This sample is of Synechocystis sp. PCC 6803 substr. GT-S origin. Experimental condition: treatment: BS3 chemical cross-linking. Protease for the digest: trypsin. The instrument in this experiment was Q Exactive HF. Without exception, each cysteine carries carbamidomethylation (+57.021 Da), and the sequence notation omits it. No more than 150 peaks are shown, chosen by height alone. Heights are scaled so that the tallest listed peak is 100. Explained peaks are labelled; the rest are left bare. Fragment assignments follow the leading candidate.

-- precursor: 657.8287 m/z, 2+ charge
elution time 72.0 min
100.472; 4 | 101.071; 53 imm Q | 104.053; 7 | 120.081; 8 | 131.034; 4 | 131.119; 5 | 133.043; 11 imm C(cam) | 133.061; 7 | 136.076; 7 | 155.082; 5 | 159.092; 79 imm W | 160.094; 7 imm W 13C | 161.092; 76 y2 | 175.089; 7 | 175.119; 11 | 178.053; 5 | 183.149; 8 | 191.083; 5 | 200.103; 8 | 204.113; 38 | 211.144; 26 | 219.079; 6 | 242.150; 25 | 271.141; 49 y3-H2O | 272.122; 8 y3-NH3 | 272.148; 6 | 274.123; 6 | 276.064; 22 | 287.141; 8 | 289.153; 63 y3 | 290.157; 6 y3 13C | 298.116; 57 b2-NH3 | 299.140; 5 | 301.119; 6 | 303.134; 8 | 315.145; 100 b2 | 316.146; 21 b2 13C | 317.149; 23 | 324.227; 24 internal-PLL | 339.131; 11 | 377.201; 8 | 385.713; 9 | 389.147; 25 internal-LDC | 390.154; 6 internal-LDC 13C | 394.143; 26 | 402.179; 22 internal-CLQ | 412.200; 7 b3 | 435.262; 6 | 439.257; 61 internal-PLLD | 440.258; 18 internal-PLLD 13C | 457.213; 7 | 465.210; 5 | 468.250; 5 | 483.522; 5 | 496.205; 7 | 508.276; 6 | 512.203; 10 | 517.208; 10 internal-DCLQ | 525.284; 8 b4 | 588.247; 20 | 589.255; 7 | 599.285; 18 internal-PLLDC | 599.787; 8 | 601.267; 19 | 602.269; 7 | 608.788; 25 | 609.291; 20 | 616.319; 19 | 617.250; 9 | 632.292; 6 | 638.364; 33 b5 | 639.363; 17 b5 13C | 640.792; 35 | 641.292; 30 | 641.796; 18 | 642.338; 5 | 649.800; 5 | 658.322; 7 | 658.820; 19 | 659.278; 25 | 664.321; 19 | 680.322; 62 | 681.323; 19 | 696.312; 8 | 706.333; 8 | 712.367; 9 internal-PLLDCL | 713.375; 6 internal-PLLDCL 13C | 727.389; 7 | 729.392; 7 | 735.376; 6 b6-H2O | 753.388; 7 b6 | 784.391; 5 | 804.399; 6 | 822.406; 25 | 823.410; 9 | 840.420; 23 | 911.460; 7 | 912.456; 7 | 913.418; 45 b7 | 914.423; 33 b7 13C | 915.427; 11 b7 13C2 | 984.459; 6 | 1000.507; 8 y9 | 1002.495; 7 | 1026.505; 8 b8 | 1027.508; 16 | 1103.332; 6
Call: WQPLLDCLQAA (confident)
PTMs: only the fixed ones; Elemental formula: C59H91N15O17S; Calculated monoisotopic mass: 1313.6438 Da; Mass error: -0.7 ppm; Bonds covered: 8 of 10